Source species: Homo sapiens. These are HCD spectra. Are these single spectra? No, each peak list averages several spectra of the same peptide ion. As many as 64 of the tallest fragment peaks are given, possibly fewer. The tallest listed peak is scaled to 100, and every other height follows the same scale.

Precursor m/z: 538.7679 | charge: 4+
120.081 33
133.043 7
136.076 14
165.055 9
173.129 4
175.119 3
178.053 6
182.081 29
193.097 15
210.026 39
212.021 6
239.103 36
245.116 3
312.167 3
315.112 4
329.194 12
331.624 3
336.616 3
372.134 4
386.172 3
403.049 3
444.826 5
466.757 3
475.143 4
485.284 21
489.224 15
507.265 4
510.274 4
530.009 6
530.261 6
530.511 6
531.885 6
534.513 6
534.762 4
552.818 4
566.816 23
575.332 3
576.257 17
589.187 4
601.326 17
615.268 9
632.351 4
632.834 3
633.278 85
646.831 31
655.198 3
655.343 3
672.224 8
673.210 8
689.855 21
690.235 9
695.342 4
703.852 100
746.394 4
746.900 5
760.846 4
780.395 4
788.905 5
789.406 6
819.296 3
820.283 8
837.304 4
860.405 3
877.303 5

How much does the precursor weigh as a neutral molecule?
The calculation (m/z − 1.00728) × 4 returns 2151.042 Da.

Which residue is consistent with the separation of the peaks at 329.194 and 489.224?
The gap equals 160.030 and corresponds to cysteine (C) with carbamidomethylation, which has a residue mass of 160.031.

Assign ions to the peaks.
Imm-F	120.081
Imm-C(cam)	133.043
y1	175.119
y4^2	245.116
y3-17	312.167
C[Carbamidomethyl]GP internal	315.112
y3	329.194
b9^2	466.757
b5	485.284
y4	489.224
b14^3	507.265
b10^2	510.274
precursor-17^4	534.513
precursor-17^4 M+1	534.762
b11^2	566.816
y5	576.257
y6-18	615.268
b6	632.351
y6	633.278
b12^2	646.831
b13-17^2	695.342
b13^2	703.852
b15-17^2	780.395
b15^2	788.905
b15^2 M+1	789.406
y8	860.405

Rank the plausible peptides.
RGLTGFGSRSLC[Carbamidomethyl]NLGSC[Carbamidomethyl]GPR
Probability correct: 0.99

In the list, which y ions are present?
y1, y3, y4, y5, y6 and y8.

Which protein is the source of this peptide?
Keratin, type II cuticular Hb5 (KRT85, P78386), residues 46 to 65.